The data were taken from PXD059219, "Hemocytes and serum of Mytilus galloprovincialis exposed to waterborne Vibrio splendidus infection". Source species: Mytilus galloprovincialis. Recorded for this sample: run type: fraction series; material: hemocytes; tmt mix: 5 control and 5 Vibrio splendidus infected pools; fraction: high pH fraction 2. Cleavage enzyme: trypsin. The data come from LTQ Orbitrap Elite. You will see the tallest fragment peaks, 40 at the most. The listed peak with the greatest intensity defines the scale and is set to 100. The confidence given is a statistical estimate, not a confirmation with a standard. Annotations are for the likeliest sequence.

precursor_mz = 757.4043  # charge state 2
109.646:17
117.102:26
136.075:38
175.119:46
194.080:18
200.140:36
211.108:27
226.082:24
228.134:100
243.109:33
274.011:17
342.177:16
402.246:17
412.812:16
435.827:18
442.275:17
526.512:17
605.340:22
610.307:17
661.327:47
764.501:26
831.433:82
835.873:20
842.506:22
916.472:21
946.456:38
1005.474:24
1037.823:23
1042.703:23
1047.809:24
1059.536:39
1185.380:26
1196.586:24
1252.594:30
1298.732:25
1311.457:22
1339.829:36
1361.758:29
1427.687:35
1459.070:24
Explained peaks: y1 +R = 175.119, y3 +QV = 402.246, y6 +GSD = 661.327, y8 +GL = 831.433, y9 +D = 946.456, y10 +L = 1059.536, b2 +VQ = 228.134, b3 +N = 342.177, b2-NH3 = 211.108, a2 = 200.140
ID: VQNLLDGLGSDQVR, 99%
Molecular formula: C63H108N20O23
Calculated mass: 1512.7896 Da
Intensity explained: 38%
Bonds covered: 8 of 13
Organism: Mytilus galloprovincialis
Neutral mass: 1512.794 Da
Order not fixed by the main ion series: V1-Q2, G7-L8, G9-D11, Q12-V13